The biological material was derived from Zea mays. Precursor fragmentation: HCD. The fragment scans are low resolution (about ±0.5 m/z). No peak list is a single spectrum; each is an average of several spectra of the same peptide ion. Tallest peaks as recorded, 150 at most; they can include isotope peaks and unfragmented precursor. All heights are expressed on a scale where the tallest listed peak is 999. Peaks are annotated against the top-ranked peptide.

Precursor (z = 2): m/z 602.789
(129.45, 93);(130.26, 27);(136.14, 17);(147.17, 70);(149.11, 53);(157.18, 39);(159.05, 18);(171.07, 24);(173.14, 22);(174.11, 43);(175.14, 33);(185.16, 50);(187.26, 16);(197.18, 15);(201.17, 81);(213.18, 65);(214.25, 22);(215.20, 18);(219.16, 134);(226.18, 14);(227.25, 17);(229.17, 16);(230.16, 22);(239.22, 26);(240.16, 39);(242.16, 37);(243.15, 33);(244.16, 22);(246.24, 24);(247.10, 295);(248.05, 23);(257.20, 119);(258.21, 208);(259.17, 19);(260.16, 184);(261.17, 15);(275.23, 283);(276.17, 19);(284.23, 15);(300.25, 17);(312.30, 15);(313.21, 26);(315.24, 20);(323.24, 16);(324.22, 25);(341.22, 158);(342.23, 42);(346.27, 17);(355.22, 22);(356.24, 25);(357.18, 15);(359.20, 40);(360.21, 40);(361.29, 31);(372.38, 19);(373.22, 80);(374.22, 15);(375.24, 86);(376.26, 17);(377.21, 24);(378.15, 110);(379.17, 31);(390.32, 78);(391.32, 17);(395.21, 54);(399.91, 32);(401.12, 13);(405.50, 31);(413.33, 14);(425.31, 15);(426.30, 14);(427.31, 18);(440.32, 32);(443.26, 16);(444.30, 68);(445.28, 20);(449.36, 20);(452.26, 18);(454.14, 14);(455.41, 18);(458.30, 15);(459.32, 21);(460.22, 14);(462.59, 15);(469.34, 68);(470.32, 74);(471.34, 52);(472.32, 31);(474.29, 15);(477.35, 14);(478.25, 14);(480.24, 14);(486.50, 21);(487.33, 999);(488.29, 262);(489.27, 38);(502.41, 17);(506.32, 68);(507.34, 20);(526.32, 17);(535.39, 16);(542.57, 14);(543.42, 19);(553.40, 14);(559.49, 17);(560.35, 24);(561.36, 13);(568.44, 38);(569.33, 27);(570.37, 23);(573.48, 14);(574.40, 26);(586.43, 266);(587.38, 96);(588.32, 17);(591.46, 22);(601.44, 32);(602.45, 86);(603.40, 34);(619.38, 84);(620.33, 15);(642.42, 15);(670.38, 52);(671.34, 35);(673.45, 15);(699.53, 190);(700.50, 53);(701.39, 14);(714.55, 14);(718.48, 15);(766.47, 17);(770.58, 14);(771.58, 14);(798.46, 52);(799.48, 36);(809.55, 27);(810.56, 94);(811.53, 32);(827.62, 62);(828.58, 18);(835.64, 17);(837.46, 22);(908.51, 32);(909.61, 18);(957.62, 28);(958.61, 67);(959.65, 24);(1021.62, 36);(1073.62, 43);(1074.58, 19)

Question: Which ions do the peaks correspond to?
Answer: 147.17 y1 | 275.23 y2 | 390.32 y3 | 487.33 y4 | 586.43 y5 | 699.53 y6 | 827.62 y7 | 958.61 y8 | 1073.62 y9 | 247.10 b2 | 378.15 b3 | 506.32 b4 | 619.38 b5 | 257.20 y2-H2O | 258.21 y2-NH3 | 373.22 y3-NH3 | 469.34 y4-H2O | 470.32 y4-NH3 | 568.44 y5-H2O | 809.55 y7-H2O | 810.56 y7-NH3 | 360.21 b3-H2O | 798.46 b7-NH3 | 219.16 a2 | 374.22 y3-NH3 isotope | 379.17 b3 isotope | 391.32 y3 isotope | 507.34 b4 isotope | 587.38 y5 isotope | 620.33 b5 isotope | 811.53 y7-NH3 isotope | 828.58 y7 isotope | 959.65 y8 isotope | 1074.58 y9 isotope

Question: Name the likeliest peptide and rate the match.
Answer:
#1 MDMQLVPDQK, 0.99

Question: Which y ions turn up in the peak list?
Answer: y1, y2, y3, y4, y5, y6, y7, y8 and y9.

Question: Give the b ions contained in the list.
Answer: b2, b3, b4 and b5.